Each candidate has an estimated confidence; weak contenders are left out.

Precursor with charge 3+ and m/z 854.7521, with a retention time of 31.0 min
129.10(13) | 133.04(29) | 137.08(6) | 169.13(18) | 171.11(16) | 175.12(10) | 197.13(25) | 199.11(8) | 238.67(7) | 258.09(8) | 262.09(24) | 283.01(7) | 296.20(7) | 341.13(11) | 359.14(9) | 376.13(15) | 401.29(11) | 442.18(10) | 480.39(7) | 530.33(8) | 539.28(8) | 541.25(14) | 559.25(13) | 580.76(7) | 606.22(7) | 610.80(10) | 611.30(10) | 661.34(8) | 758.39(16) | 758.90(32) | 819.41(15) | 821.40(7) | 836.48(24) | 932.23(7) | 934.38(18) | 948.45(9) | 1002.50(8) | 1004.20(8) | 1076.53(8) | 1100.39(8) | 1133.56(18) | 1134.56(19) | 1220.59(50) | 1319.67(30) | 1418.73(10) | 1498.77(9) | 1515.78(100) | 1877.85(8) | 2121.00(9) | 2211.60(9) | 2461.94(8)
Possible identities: {"TPC[+57.0215]TVTC[+57.0215]NIPVVSGKEC[+57.0215]EEIIR": 0.99}
Mods: carbamidomethylation on C3, carbamidomethylation on C7 and carbamidomethylation on C17 | Formula: C106H180N30O37S3 | Calculated monoisotopic mass: 2561.2288 Da | Precursor mass error: +2.2 ppm | Matched intensity: 75% | Bond coverage: 15 of 21 | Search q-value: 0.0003 | Order not fixed by the main ion series: T1-P2, T4-V5, T6-N8, C17-E18
Fragment matches:
129.10(13) "?" | 133.04(29) "imm C(cam)" | 137.08(6) "?" | 169.13(18) "PV-CO internal" | 171.11(16) "a_2" | 175.12(10) "y_1" | 197.13(25) "PV internal" | 199.11(8) "b_2" | 238.67(7) "?" | 258.09(8) "PC[+57.0215] internal" | 262.09(24) "C[+57.0215]T internal" | 283.01(7) "?" | 296.20(7) "PVV internal" | 341.13(11) "b_3-H2O" | 359.14(9) "b_3" | 376.13(15) "TC[+57.0215]N internal" | 401.29(11) "y_3" | 442.18(10) "b_4-H2O" | 480.39(7) "?" | 530.33(8) "y_4" | 539.28(8) "?" | 541.25(14) "b_5-H2O" | 559.25(13) "b_5" | 580.76(7) "?" | 606.22(7) "?" | 610.80(10) "y_10++" | 611.30(10) "y_10++ isotope" | 661.34(8) "?" | 758.39(16) "y_13++" | 758.90(32) "?" | 819.41(15) "y_6" | 821.40(7) "?" | 836.48(24) "?" | 932.23(7) "?" | 934.38(18) "b_8" | 948.45(9) "y_7" | 1002.50(8) "y_17++" | 1004.20(8) "?" | 1076.53(8) "y_8" | 1100.39(8) "?" | 1133.56(18) "y_9" | 1134.56(19) "y_9 isotope" | 1220.59(50) "y_10" | 1319.67(30) "y_11" | 1418.73(10) "y_12" | 1498.77(9) "y_13-NH3" | 1515.78(100) "y_13" | 1877.85(8) "?" | 2121.00(9) "?" | 2211.60(9) "?" | 2461.94(8) "?"

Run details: The peptides come from proteins digested with trypsin. MS used: Q Exactive.